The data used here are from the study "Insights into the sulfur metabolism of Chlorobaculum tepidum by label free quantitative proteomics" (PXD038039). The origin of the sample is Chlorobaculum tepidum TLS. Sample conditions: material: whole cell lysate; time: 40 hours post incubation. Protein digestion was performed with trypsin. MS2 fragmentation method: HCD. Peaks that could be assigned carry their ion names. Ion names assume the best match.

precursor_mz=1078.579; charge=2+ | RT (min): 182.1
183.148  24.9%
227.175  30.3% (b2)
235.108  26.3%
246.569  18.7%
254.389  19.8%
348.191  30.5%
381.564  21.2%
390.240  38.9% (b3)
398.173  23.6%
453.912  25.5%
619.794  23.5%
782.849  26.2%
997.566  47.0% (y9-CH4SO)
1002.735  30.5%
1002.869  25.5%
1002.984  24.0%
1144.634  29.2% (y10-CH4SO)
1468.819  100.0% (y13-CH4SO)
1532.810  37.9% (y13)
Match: LLYAYPLNFPLEVISTM[Oxidation]R
Certainty: 0.60